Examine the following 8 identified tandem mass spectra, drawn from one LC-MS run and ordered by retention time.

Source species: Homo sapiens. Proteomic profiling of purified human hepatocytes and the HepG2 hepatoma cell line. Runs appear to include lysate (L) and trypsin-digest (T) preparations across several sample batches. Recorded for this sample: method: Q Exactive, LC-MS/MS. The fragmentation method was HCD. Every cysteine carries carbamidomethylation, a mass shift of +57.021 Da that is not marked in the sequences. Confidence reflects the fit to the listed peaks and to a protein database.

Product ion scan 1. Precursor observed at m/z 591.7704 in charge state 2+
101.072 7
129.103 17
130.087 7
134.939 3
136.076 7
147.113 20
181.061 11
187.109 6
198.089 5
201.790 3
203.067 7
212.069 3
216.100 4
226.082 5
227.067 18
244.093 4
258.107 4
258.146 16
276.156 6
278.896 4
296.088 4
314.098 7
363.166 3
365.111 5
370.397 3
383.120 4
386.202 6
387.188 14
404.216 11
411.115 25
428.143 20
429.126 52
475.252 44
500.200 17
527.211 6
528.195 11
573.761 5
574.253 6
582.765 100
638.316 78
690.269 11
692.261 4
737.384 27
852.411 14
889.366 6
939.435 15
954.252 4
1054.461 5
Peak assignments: y1 +K (147.113), y2 +E (276.156), y3 +Q (404.216), y4 +A (475.252), y5 +Y (638.316), y6 +V (737.384), y7 +D (852.411), y8 +S (939.435), y9 +N[+0.9840] (1054.461), b2 +QN[+0.9840] (244.093), y1-H2O (129.103), y1-NH3 (130.087), y2-H2O (258.146), y3-H2O (386.202), y3-NH3 (387.188), b2-H2O (226.082), b2-NH3 (227.067), b3-NH3 (314.098), b4-H2O (428.143), b4-NH3 (429.126), b5-H2O (527.211), b5-NH3 (528.195), b6-H2O (690.269), b8-H2O (889.366), a1 (101.072), a2 (216.100), p-H2O++ (582.765), int N[+0.9840]S (203.067), int QE (258.107), int YAQ (363.166), immonium Y (136.076)
Interpretation: QN[+0.9840]SDVYAQEK 99%
Calculated mass: 1181.5200 Da; Matched intensity: 83%

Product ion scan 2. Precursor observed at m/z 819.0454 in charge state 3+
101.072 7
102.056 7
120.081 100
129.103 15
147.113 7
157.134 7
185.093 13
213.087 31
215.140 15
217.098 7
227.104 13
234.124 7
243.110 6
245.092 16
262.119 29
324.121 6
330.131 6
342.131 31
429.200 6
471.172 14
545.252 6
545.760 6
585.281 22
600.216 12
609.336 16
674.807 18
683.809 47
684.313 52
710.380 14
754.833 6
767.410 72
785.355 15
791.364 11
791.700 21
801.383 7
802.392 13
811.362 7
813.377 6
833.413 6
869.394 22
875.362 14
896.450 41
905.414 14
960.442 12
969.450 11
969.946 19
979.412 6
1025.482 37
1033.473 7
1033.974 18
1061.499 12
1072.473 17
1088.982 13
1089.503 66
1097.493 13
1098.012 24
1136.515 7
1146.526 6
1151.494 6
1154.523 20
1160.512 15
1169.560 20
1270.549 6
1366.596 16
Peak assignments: y5 (609.336), y6 +T (710.380), y7 +G (767.410), y8 +E (896.450), y9 +E (1025.482), y10 +E (1154.523), y12 +PD (1366.596), y12++ (683.809), y16++ (905.414), y17++ +Q (969.450), y18++ +Q (1033.473), y19++ +Q (1097.493), b2 +FN (262.119), b6 (802.392), b9 +TGE (1089.503), b9++ (545.252), y10-H2O (1136.515), y12-H2O++ (674.807), y17-H2O++ (960.442), y19-NH3++ (1088.982), b2-NH3 (245.092), b6-NH3 (785.355), b9-NH3 (1072.473), b10-NH3++ (585.281), a2 (234.124), p-NH3+++ (813.377), int PD-CO (185.093), int PD (213.087), int EP (227.104), int NQ (243.110), int EPD-H2O (324.121), int EPD (342.131), int EPDE (471.172), int PDEEE (600.216), immonium Q (101.072), immonium E (102.056), immonium F (120.081), y12++ isotope (684.313), y17++ isotope (969.946)
Interpretation: FNQQQRTGEPDEEEGTFRSSI 99%
Calculated mass: 2454.1048 Da; Matched intensity: 76%

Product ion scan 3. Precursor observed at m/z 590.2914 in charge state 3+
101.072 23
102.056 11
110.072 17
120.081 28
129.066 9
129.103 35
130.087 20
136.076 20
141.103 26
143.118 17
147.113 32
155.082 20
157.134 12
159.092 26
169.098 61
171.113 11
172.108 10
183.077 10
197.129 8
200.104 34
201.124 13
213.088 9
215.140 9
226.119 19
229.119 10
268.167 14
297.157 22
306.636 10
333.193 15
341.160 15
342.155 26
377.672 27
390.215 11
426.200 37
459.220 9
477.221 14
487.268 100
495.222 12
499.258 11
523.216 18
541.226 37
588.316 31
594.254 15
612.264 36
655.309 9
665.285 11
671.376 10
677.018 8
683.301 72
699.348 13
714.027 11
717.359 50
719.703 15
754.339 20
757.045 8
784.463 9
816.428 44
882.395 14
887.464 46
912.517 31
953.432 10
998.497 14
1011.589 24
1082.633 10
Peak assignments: y1 +K (147.113), y2 +W (333.193), y3 +G (390.215), y4 +P (487.268), y5 +T (588.316), y6 +E (717.359), y7 +V (816.428), y8 +A (887.464), b2 +PG (155.082), b3 +A (226.119), b4 +A (297.157), b5 +E (426.200), b6 +D (541.226), b7 +A (612.264), b8 +A (683.301), b9 +A (754.339), b10 +Q (882.395), b11 +A (953.432), y1-H2O (129.103), y1-NH3 (130.087), y6-H2O (699.348), y9-NH3 (998.497), y9-H2O++ (499.258), b6-H2O (523.216), b7-H2O (594.254), b8-H2O (665.285), a8 (655.309), int GA (129.066), int AV-CO (143.118), int AV (171.113), int AQ-CO (172.108), int AQ (200.104), int VE-CO (201.124), int VE (229.119), int PGW (341.160), immonium Q (101.072), immonium E (102.056), immonium W (159.092)
Interpretation: PGAAEDAAAQAVETPGWK 99%
Calculated mass: 1767.8428 Da; Matched intensity: 68%

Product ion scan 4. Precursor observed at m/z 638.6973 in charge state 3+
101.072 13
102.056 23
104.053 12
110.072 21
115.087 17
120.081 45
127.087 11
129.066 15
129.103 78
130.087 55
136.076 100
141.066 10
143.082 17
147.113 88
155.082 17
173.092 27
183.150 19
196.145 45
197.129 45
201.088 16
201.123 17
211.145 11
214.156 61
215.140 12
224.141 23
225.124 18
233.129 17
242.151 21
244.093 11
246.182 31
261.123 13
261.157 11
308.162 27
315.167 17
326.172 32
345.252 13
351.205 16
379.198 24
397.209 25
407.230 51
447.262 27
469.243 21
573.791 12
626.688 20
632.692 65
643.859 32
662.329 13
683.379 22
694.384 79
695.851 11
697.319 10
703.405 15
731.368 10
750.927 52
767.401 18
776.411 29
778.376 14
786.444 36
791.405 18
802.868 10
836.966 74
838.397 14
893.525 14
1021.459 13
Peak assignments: y1 +K (147.113), y2 +V (246.182), y3 +V (345.252), y7 (703.405), y12++ (643.859), y13++ +T (694.384), y14++ +L (750.927), y15++ +A (786.444), y16++ +T (836.966), b2 +QL (242.151), y1-H2O (129.103), y1-NH3 (130.087), b2-H2O (224.141), b2-NH3 (225.124), b3-NH3 (326.172), b4-NH3 (397.209), b15-H2O++ (776.411), a1 (101.072), a2 (214.156), p-H2O+++ (632.692), int AG (129.066), int TA-H2O (155.082), int TA (173.092), int LT-H2O (197.129), int EA (201.088), int LT (215.140), immonium E (102.056)
Interpretation: QLTALTGRIQEAGTEVVK 99%
Calculated mass: 1913.0582 Da; Matched intensity: 57%

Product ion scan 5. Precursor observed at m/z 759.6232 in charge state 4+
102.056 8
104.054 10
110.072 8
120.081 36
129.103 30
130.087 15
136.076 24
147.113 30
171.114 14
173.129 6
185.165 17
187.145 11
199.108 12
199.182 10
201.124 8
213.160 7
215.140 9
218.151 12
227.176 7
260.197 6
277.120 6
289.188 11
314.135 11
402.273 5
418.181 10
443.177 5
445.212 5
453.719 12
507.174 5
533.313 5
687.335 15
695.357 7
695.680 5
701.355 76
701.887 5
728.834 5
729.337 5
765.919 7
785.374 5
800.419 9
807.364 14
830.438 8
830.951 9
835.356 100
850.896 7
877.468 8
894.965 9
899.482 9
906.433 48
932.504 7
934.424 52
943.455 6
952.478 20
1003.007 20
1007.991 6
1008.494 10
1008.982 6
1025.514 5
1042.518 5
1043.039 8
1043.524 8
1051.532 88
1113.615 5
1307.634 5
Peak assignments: y1 +K (147.113), y2 +A (218.151), y3 +A (289.188), y4 +L (402.273), y5 +M (533.313), y13++ (701.887), y14++ +Q (765.919), y15++ +E (830.438), y16++ +E (894.965), y17++ +D (952.478), y18++ +T (1003.007), y19++ +P (1051.532), y19+++ (701.355), b9 (835.356), b9++ (418.181), b10 +V (934.424), y1-H2O (129.103), y1-NH3 (130.087), y2-NH3 (201.124), y19-H2O++ (1042.518), a9 (807.364), a10 (906.433), int GL (171.114), int PT (199.108), int PTD (314.135), int PTDE (443.177), immonium E (102.056), immonium M (104.054)
Interpretation: MRSMASGGGVPTDEEQATGLEREIMLAAK 90%
Calculated mass: 3034.4522 Da; Matched intensity: 67%

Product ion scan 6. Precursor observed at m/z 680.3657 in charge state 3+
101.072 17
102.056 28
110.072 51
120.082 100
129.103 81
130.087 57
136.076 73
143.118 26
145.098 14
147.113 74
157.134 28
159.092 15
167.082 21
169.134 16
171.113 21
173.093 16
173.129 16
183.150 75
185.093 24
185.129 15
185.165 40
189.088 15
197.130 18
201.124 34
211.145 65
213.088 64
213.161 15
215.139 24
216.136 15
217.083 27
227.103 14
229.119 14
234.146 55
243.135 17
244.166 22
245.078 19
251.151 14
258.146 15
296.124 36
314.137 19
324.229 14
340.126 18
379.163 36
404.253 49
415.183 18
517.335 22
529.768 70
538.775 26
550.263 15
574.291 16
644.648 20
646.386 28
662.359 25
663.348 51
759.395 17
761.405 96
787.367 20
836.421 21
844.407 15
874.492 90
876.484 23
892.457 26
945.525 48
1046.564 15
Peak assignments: y1 +K (147.113), y2 +S (234.146), y4 +GL (404.253), y5 +L (517.335), y6 +E (646.386), y7 +D (761.405), y8 +L (874.492), y9 +A (945.525), y10 +T (1046.564), b2 +PI (211.145), b3 +I (324.229), b10 (892.457), y1-H2O (129.103), y1-NH3 (130.087), y2-H2O (216.136), b8-H2O (662.359), b8-NH3 (663.348), a2 (183.150), int GLS (258.146), int PDT-H2O (296.124), int PDT (314.137), int PDTT (415.183), immonium E (102.056)
Interpretation: PIIGNGGAPDTTALDELGLSK 99%
Calculated mass: 2038.0582 Da; Matched intensity: 48%

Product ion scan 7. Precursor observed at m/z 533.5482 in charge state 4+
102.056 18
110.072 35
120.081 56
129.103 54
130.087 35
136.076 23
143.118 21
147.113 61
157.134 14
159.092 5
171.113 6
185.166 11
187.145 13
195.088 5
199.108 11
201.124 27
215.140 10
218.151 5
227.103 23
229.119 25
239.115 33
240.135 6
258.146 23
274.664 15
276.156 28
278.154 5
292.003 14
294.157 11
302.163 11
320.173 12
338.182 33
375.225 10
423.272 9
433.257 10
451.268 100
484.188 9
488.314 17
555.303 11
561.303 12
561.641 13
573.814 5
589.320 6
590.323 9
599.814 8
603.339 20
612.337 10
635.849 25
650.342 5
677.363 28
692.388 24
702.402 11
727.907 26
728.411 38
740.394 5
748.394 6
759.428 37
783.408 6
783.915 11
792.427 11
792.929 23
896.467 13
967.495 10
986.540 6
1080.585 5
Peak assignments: y1 +K (147.113), y2 +E (276.156), y3 +V (375.225), y4 +L (488.314), y5 +D (603.339), y6 +V (702.402), y10++ (635.849), y11++ +L (692.388), y12++ +A (727.907), y13++ +E (792.427), b2 +HT (239.115), b3 +V (338.182), b4 +L (451.268), b5++ +P (274.664), b6 +E (677.363), b7 +A (748.394), b10++ +LER (573.814), y1-H2O (129.103), y1-NH3 (130.087), y2-H2O (258.146), y13-NH3++ (783.915), b3-H2O (320.173), b4-H2O (433.257), a4 (423.272), int PE-CO (199.108), int TV (201.124), int PE (227.103), int DL (229.119), immonium E (102.056), immonium H (110.072), immonium W (159.092), y12++ isotope (728.411)
Interpretation: HTVLPEALERWPVDLVEK 99%
Calculated mass: 2130.1473 Da; Matched intensity: 67%

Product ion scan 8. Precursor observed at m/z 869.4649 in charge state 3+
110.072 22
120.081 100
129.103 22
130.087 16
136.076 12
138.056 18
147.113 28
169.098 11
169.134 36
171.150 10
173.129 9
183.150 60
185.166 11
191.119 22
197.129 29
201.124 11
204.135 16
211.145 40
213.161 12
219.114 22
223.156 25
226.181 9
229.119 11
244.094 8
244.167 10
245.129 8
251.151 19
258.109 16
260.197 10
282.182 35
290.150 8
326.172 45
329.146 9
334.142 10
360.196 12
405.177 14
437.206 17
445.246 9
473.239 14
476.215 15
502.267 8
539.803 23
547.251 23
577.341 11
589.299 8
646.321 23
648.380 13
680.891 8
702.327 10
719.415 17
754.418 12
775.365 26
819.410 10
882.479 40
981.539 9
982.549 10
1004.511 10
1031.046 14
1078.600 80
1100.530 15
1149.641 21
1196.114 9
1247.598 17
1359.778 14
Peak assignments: y1 +K (147.113), y2 +L (260.197), y5 +SMV (577.341), y6 +A (648.380), y7 +A (719.415), y8 +Y (882.479), y9 +V (981.539), y10 +P (1078.600), y10++ (539.803), y11 +A (1149.641), y13 +PI (1359.778), b2 +AF (219.114), b3 +A (290.150), b4 +D (405.177), b5 +A (476.215), b6 +A (547.251), b7 +V (646.321), b8 +E (775.365), b11 +PID (1100.530), b12 +F (1247.598), y1-H2O (129.103), y1-NH3 (130.087), a2 (191.119), int AP (169.098), int PV-CO (169.134), int PI-CO (183.150), int VL-CO (185.166), int PV (197.129), int VE-CO (201.124), int PI (211.145), int VL (213.161), int VE (229.119), int FP (245.129), int ADA (258.109), int PIA (282.182), int VEP (326.172), int ADAA (329.146), int FAD (334.142), int PVY (360.196), int PIDF (473.239), int PVYAA (502.267), int PVYAAS (589.299), immonium F (120.081), immonium Y (136.076), y9 isotope (982.549)
Interpretation: AFADAAVEPIDFPIAPVYAASMVLK 99%
Calculated mass: 2605.3502 Da; Matched intensity: 80%